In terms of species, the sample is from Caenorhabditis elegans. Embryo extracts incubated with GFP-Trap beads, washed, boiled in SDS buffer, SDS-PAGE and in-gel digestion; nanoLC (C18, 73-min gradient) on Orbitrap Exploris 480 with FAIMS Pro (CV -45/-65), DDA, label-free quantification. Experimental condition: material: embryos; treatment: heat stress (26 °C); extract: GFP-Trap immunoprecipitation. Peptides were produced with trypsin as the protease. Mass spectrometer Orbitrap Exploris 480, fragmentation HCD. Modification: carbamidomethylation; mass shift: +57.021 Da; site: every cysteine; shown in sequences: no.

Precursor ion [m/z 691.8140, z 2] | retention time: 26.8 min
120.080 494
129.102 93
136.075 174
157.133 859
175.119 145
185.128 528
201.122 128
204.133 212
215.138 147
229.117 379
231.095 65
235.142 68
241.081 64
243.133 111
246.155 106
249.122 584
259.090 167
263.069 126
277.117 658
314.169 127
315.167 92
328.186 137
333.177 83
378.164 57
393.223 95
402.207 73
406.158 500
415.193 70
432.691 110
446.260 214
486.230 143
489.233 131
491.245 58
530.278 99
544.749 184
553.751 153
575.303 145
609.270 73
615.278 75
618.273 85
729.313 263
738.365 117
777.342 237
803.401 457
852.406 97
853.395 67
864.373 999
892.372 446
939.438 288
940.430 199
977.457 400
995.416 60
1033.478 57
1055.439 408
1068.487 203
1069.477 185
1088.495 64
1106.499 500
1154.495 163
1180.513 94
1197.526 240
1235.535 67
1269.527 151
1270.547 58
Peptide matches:
1. FEEISSCHFAR - 99%
Modified residues: only the fixed ones
Elemental formula: C60H87N17O19S
Monoisotopic mass: 1381.6085 Da
Bond coverage: 9 of 10
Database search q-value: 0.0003
Precursor neutral mass: 1381.613 Da
Interpreted peaks: y7 at 864.373, b2 at 277.117, a2 at 249.122, b3 at 406.158, y9 at 1106.499, imm F at 120.080, y8 at 977.457, y6 at 777.342, y9-18(2+) at 544.749, internal EE at 259.090, y9(2+) at 553.751, internal EI-28 at 215.138, y1 at 175.119, y8(2+) at 489.233, internal IS at 201.122, internal EI at 243.133, y7(2+) at 432.691, y2 at 246.155, y4 at 530.278, y3 at 393.223, y10(2+) at 618.273, y10-18(2+) at 609.270, y10 at 1235.535, internal EE-28 at 231.095, y9-18 at 1088.495, internal EE-18 at 241.081, a3 at 378.164